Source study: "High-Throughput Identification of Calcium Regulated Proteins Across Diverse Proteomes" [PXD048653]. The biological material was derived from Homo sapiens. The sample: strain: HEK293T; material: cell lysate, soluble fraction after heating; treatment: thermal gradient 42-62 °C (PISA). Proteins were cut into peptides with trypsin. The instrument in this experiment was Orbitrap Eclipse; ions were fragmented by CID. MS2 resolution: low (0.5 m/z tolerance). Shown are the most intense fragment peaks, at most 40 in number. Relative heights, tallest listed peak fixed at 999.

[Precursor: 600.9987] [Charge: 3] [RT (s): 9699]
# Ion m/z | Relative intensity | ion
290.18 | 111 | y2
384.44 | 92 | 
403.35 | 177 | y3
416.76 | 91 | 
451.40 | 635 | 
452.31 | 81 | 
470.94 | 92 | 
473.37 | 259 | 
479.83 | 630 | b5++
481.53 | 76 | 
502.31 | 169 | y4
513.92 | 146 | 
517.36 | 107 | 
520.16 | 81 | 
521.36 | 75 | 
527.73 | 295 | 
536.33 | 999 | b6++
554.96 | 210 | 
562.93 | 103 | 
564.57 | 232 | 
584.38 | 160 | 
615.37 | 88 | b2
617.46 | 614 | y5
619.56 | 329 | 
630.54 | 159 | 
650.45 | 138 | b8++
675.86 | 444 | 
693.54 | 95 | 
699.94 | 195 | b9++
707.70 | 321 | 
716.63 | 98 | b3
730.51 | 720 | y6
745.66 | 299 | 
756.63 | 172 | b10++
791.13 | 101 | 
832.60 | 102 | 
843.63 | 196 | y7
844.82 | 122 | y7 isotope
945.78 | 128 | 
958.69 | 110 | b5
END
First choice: [TMTpro]-FYTNQLLDVLDR
Match confidence: confident
Chemical formula: C76[13C]7H130N18[15N]2O24
Mass error: +0.0 ppm
Intensity explained: 49%
Cleavages seen: 8 of 11
Protein: Interferon regulatory factor 5 (IRF5, Q13568)
Position in protein: 312-323
Organism: Homo sapiens
Measured neutral mass: 1799.974 Da